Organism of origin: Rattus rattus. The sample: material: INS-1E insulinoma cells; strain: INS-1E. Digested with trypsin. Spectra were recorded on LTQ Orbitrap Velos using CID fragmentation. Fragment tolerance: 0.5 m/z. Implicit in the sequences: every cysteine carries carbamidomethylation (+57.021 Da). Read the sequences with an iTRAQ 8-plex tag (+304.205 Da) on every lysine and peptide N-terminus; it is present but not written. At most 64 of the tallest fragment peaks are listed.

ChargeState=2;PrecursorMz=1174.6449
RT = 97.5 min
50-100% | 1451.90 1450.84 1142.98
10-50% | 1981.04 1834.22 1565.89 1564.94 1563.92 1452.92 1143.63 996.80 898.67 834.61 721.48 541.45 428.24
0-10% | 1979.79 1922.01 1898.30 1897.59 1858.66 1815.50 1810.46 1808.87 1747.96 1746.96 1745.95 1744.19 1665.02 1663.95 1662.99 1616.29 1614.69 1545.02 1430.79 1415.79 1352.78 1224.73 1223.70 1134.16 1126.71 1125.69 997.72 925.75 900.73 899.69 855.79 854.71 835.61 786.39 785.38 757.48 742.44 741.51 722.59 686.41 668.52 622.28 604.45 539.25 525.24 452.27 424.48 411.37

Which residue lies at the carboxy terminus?
It is arginine (R).

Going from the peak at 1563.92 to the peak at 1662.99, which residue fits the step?
Peak-to-peak difference 99.07; matches valine (V), residue mass 99.07.

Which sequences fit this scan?
FSM[Oxidation]VLPEVEAALAEIPGVR, probability 0.99

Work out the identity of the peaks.
411.37 y(4)-NH3; 424.48 a(1); 428.24 y(4); 452.27 b(1); 539.25 b(2); 541.45 y(5); 686.41 b(3); 741.51 y(7); 742.44 y(7) iso1; 757.48 a(4); 785.38 b(4); 786.39 b(4) iso1; 854.71 y(8); 855.79 y(8) iso1; 898.67 b(5); 899.69 b(5) iso1; 925.75 y(9); 996.80 y(10); 997.72 y(10) iso1; 1125.69 y(11); 1223.70 b(8); 1224.73 y(12); 1352.78 b(9); 1450.84 y(14); 1563.92 y(15); 1662.99 y(16)